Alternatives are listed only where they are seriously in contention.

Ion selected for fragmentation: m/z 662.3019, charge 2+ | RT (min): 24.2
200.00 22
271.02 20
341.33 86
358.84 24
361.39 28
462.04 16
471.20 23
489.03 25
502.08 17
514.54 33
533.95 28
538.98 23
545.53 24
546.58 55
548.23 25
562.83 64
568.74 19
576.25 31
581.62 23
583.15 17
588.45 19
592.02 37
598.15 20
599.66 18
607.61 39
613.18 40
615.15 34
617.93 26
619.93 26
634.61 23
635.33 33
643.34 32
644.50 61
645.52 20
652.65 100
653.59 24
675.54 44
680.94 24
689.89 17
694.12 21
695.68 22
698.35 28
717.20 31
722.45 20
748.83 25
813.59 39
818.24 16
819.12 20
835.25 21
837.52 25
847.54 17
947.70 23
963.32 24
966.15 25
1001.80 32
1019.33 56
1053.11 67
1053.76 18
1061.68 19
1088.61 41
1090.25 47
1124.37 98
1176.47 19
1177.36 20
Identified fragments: {"1124.37": "y11+", "1053.11": "y10+", "562.83": "y11++", "1019.33": "b10+", "1090.25": "b11+", "576.25": "y6+", "489.03": "b5+", "966.15": "y9+", "471.20": "b5-H2O+", "200.00": "b2+", "835.25": "y8+", "819.12": "b8+", "271.02": "b3+", "1177.36": "b12+", "818.24": "y8-NH3+"}
First choice: AQASMMQAEAASK
Posterior probability: 99%
Mods: none; Precursor error: -5.0 ppm; Cleavages seen: 9 of 12; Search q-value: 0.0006; Observed mass: 1322.589 Da

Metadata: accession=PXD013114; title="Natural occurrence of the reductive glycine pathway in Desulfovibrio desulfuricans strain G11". organism=Desulfovibrio falkowii. Tests whether Desulfovibrio desulfuricans strain G11 fixes CO2 through the reductive glycine pathway. Label-free proteomes of cells grown autotrophically (H2/CO2/sulphate) were compared with cells grown heterotrophically with added acetate (acetate/H2/CO2/sulphate), in biological replicates; only two heterotrophic runs are in this set. Sample details: strain: G11 (DSM 7057); material: cells; medium: heterotrophic (acetate/H2/CO2/sulphate); time: late exponential phase. For digestion, trypsin was used. The spectra come from LTQ Orbitrap, and fragmentation was by CID. Low-resolution MS/MS; allow 0.5 m/z on fragment masses.